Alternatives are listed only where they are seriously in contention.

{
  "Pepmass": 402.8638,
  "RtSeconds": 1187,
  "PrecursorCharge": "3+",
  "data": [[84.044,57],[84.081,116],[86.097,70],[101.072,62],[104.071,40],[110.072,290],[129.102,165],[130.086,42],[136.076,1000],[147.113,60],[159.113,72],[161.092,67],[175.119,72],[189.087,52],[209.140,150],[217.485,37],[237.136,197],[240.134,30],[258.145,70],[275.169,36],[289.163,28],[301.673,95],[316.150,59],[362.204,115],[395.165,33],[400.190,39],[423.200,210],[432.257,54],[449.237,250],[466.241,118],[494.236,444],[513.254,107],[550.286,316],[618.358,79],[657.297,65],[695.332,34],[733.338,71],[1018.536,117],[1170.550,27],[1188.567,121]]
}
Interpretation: HVADAYTSSQK
Probability: 0.99
Other possibilities: n/a
Modifications: none
Elemental formula: C51H79N15O19
Calculated monoisotopic mass: 1205.5677 Da
Precursor error: +1.6 ppm
Intensity explained: 77%
Protein match: Torsin-1A-interacting protein 2 (TOR1AIP2, Q8NFQ8)
Position in protein: 314-324
Fragment annotation: 84.044 [imm Q-NH3]; 84.081 [imm K-NH3]; 101.072 [imm Q]; 110.072 [imm H]; 129.102 [y1-H2O]; 130.086 [y1-NH3]; 136.076 [imm Y]; 147.113 [y1]; 161.092 [int. TS-CO]; 189.087 [int. TS]; 209.140 [a2]; 237.136 [b2]; 258.145 [y2-NH3]; 275.169 [y2]; 362.204 [y3]; 423.200 [b4]; 449.237 [y4]; 466.241 [a5]; 494.236 [b5]; 550.286 [y5]; 657.297 [b6]; 695.332 [y6-H2O]

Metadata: The sample originates from Homo sapiens. Sample details: extract: MHC class I immunoprecipitated peptides. The peptides were measured without protease digestion. The measurements were made on orbitrap.